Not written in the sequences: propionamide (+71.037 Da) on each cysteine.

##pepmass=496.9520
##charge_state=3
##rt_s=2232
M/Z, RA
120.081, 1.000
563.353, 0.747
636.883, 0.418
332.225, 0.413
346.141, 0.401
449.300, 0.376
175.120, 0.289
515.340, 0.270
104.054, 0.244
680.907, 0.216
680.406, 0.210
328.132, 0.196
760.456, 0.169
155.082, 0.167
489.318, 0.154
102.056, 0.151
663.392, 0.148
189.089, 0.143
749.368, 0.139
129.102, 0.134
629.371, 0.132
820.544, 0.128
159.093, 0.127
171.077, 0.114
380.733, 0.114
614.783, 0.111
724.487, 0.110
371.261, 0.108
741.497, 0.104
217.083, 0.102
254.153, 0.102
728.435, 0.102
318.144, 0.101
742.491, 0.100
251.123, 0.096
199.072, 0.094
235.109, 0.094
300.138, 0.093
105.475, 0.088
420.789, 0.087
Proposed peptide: ESFMPGVLLAIRR
Reliability: 99%
Close rivals: none close
Modified residues: none
Mass error: +4.0 ppm
Intensity explained: 68%
Bonds covered: 8 of 12
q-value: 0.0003
Observed mass: 1487.834 Da
Residues whose order the peaks leave open: M4-P5, A10-R12
Fragment matches: imm(F) at 120.081, y10++ at 563.353, y11++ at 636.883, b3-H2O+ at 346.141, y8++ at 449.300, y1+ at 175.120, y4+ at 515.340, imm(M) at 104.054, y12++ isotope at 680.907, y12++ at 680.406, internal-PG at 155.082, y9-NH3++ at 489.318, a1+ at 102.056, a2+ at 189.089, y6-NH3+ at 724.487, y6++ at 371.261, y6+ at 741.497, b2+ at 217.083, b2-H2O+ at 199.072, internal-SF at 235.109, y7++ at 420.789

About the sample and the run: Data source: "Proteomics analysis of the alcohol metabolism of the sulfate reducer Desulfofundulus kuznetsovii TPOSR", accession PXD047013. Sample origin: Desulfofundulus sp. TPOSR. Cell pellets sonicated in Tris-HCl, reduced (DTT), denatured (urea), alkylated (acrylamide), protein aggregation capture on magnetic beads, trypsin digestion, C8 cleanup; nanoLC C18 50 min gradient, Orbitrap Exploris 480 MS/MS, label-free quantification. Sample conditions: strain: TPOSR (DSM 110707); genome: GCF_011393055.1; material: cells; treatment: lactate (20 mM) as electron donor; time: mid-exponential phase. Proteins were digested with trypsin. The instrument in this experiment was Orbitrap Exploris 480; ions were fragmented by HCD.